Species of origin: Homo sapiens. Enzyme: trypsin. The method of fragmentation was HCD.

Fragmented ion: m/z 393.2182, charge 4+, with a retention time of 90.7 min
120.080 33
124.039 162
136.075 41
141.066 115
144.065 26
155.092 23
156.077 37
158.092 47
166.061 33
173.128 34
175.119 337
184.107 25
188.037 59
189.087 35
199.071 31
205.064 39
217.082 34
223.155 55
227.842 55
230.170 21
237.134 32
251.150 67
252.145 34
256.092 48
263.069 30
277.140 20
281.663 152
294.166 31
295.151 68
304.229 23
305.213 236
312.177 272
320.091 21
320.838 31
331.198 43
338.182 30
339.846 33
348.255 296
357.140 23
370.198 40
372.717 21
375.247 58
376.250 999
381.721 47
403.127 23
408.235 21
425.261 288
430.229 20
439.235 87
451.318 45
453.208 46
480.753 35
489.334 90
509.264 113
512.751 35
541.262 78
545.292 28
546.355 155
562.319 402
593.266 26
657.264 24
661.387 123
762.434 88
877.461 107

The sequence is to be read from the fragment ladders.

Taking the precursor at m/z 393.2182 with its charge of 4+, we get a neutral mass of 1568.844 Da.

y ladder from the C-terminus, baseline water + proton = 19.018:
y1 175.119: +156.101 = R
y2 312.177: +137.058 = H
y3 425.261: +113.084 = L/I
y4 562.319: +137.058 = H
y5 661.387: +99.068 = V
y6 762.434: +101.047 = T
y7 877.461: +115.027 = D
Step from the last y ion to MH+: 692.39 = unidentified residues

The b series is read from the N-terminus and starts from a proton (1.007):
b1 376.250: +375.243 = A with the terminal +304.21
b2 489.334: +113.084 = L/I
b3 546.355: +57.021 = G

From b 546.355, y 877.461 and the neutral mass: 147.04 = M(+15.99)

The match is the peptide (tmtpro)-ALGM(ox)DTVHIHR. Its calculated mass is 1568.842 Da. These steps cannot tell L from I.

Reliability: 99%
Fragment ions: 158.09 -> y1-17 | 175.12 -> y1 | 189.09 -> DT-28 internal | 199.07 -> DT-18 internal | 205.06 -> GM(ox) internal | 217.08 -> DT internal | 223.16 -> HI-28 internal | 237.13 -> VH internal | 251.15 -> HI internal | 263.07 -> M(ox)D internal | 281.66 -> y4^2 | 294.17 -> y2-18 | 295.15 -> y2-17 | 305.21 -> tag ion | 312.18 -> y2 | 320.09 -> GM(ox)D internal | 331.20 -> y5^2 | 338.18 -> TVH internal | 348.26 -> a1 | 372.72 -> y6-18^2 | 376.25 -> b1 | 381.72 -> y6^2 | 408.24 -> y3-17 | 425.26 -> y3 | 430.23 -> y7-18^2 | 439.24 -> y7^2 | 453.21 -> DTVH internal | 480.75 -> y8-64^2 | 489.33 -> b2 | 509.26 -> y9-64^2 | 512.75 -> y8^2 | 541.26 -> y9^2 | 545.29 -> y4-17 | 546.36 -> b3 | 562.32 -> y4 | 661.39 -> y5 | 762.43 -> y6 | 877.46 -> y7